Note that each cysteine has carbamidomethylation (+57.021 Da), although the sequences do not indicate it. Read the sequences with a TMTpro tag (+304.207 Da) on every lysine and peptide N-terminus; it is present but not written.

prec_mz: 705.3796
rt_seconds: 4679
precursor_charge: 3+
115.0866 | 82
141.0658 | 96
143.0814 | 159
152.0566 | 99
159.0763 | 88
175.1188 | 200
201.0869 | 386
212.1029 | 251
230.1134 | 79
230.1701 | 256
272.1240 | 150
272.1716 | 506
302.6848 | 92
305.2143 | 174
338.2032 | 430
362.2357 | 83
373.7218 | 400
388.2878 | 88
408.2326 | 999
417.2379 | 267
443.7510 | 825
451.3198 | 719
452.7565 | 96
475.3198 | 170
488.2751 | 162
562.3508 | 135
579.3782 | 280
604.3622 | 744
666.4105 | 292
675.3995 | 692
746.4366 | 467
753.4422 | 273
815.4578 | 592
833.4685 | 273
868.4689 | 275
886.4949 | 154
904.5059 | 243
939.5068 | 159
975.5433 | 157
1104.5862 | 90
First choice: GLEAASAAEAADSSQK
Reliability: 99%
Chemical formula: C76[13C]14H150N20[15N]4O33
Monoisotopic mass: 2113.1148 Da
Error: +1.0 ppm
Bonds covered: 15 of 15
Protein: Testis-specific Y-encoded-like protein 4 (TSPYL4, Q9UJ04)
Protein positions: 99-114
Measured neutral mass: 2113.117 Da
Residues whose order the peaks leave open: none
Annotated peaks: AA-CO internal at 115.0866, AS-H2O internal at 141.0658, AA internal at 143.0814, AS internal at 159.0763, EA internal at 201.0869, AAS-H2O internal at 212.1029, AAS internal at 230.1134, EAA internal at 272.1240, intact tag at 305.2143, b_1 at 362.2357, y_1 at 451.3198, b_2 at 475.3198, y_2-NH3 at 562.3508, y_2 at 579.3782, b_3 at 604.3622, y_3 at 666.4105, b_4 at 675.3995, b_5 at 746.4366, y_4 at 753.4422, b_6-H2O at 815.4578, b_6 at 833.4685, y_5 at 868.4689, b_7-H2O at 886.4949, b_7 at 904.5059, y_6 at 939.5068, b_8 at 975.5433, b_9 at 1104.5862

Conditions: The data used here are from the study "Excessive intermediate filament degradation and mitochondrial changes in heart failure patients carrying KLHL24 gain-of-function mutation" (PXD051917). The sample is from Homo sapiens. Digestion enzyme: trypsin. Acquisition: HCD on Orbitrap Exploris 480.